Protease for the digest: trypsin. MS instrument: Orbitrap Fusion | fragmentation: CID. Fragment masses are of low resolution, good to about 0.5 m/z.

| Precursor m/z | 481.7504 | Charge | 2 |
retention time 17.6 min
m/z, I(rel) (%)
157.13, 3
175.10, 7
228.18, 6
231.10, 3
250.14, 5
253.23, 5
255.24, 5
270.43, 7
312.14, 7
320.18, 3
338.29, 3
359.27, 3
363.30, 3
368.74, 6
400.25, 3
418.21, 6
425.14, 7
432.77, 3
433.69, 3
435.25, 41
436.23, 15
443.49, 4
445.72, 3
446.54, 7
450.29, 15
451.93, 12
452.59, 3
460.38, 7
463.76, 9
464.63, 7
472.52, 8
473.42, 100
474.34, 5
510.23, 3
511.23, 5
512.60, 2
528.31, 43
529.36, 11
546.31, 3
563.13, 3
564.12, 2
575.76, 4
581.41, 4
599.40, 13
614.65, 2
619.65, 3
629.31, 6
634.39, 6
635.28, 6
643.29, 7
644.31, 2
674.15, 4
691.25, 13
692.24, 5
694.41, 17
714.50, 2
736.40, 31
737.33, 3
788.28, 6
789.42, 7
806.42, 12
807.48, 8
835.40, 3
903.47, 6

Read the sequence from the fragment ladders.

At charge 2+, a precursor m/z of 481.7504 gives a neutral mass of 961.486 Da.

Here is the y series, read from the C-terminus and starting from water plus a proton (19.018):
y1 175.10: +156.08 = R
y? 400.25: +225.15 = maybe K/Q + P; order not shown
y? 528.31: +128.06 = K/Q
y? 643.29: +114.98 = D
y? 806.42: +163.13 = Y
Step from the last y ion to MH+: 156.07 = R

b ladder from the N-terminus, baseline proton = 1.007:
b2 320.18: +319.17 = maybe R + Y; order not shown
b3 435.25: +115.07 = D
b5 634.39: +199.14 = maybe A + K/Q; order not shown
b6 691.25: +56.86 = G
From the last b ion up to MH+ less water: 253.23 = maybe P + R; order not shown

Across the two ladders, b 634.39 to the complement of y 400.25: 71.14 = A
Across the two ladders, b 691.25 to the complement of y 175.10: 97.15 = P

matched_peptide = RYDQAGPR; calculated_mass = 961.473 Da. The masses do not tell K from Q, so that choice is not read from the ladders.

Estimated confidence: near certain
Assigned peaks: 528.31 -> y5, 435.25 -> b3, 436.23 -> b3 iso1, 691.25 -> b6, 806.42 -> y7, 529.36 -> y5 iso1, 472.52 -> prec-H2O²⁺, 807.48 -> y7 iso1, 312.14 -> y3-NH3, 789.42 -> y7-NH3, 643.29 -> y6, 175.10 -> y1, 418.21 -> b3-NH3, 634.39 -> b5, 511.23 -> y5-NH3, 692.24 -> b6 iso1, 255.24 -> y2-NH3, 400.25 -> y4, 510.23 -> y5-H2O, 546.31 -> b4-NH3, 157.13 -> y1-H2O, 320.18 -> b2, 644.31 -> y6 iso1